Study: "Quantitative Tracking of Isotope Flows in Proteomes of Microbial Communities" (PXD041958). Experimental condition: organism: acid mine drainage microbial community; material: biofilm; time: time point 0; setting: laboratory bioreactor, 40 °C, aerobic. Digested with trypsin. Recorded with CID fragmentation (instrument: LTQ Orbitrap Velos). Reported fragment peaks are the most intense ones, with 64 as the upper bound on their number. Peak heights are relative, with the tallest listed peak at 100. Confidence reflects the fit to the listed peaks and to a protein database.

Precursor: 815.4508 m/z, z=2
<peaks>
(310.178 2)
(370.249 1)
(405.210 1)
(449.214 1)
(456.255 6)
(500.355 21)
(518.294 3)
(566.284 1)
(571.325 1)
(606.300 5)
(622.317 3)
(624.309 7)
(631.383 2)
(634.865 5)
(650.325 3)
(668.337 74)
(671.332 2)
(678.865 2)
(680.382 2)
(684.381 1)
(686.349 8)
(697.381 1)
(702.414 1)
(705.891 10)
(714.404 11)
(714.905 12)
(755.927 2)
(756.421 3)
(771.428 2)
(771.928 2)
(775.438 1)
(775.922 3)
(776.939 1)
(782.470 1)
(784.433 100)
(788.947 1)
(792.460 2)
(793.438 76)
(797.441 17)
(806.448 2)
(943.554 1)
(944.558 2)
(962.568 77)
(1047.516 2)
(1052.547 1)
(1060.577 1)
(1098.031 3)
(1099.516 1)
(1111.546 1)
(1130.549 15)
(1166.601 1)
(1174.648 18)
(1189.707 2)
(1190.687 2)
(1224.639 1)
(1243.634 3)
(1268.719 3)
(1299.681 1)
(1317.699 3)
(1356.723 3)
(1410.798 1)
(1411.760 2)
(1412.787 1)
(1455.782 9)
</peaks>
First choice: TTPRPDGLYEILVR, probability 99%
Modified residues: none | Elemental formula: C73H120N20O22 | Theoretical neutral mass: 1628.8886 Da | Precursor mass error: -1.0 ppm | Intensity explained: 50% | Backbone bonds with an ion: 8 of 13 | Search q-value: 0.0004 | Measured neutral mass: 1628.887 Da
Peak assignments:
962.57 → y8
668.34 → b6
500.36 → y4
1174.65 → y10
1130.55 → b10
714.91 → y12++ isotope
714.40 → y12++
705.89 → y12-NH3++
1455.78 → b13
456.26 → b4
1243.63 → b11
650.33 → b6-H2O
622.32 → b11++
756.42 → y13-NH3++
1356.72 → b12
755.93 → y13-H2O++
944.56 → y8-H2O
806.45 → parent-H2O++
792.46 → y6
678.87 → b12++
775.44 → y6-NH3
1060.58 → y9-NH3
370.25 → y3-NH3